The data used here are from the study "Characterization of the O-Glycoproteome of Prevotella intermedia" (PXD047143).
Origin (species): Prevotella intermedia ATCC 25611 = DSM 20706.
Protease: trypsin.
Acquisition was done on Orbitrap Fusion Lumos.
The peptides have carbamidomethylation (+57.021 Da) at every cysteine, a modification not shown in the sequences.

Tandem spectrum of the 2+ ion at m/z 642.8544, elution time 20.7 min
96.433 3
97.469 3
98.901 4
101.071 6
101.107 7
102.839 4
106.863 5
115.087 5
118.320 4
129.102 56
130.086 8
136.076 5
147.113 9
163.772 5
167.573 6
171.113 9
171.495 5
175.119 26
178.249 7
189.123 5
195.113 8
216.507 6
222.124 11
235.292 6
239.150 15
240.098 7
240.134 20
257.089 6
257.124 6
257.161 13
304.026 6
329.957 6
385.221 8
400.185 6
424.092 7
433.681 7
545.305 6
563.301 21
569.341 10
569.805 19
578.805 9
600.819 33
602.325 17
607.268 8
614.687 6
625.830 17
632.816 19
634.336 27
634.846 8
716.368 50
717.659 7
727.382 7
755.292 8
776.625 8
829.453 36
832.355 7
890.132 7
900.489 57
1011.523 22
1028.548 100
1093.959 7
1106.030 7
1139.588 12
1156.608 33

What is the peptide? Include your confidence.
1. KQQAINAQIDR	high, 99%

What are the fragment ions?
Imm-Q 101.071
a1 101.107
y1 175.119
b2-H2O 239.150
b2-NH3 240.134
internal QQ 257.124
b2 257.161
b3 385.221
b5 569.341
y10-H2O++ 569.805
y10++ 578.805
y5 602.325
parent-NH3++ 634.336
y6 716.368
y7 829.453
y8 900.489
y9-NH3 1011.523
y9 1028.548
y10-NH3 1139.588
y10 1156.608

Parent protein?
Peptidase M23 (CUC04_07770, A0A2G9IHP8), residues 353 to 363 (not unique: other genes encoding it, 13).

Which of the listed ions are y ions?
y1, y5, y6, y7, y8, y9 and y10.

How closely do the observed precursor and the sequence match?
Error in ppm: -0.3 (calculated m/z 642.8546).

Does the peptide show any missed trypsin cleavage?
Uncut after K1; total 1.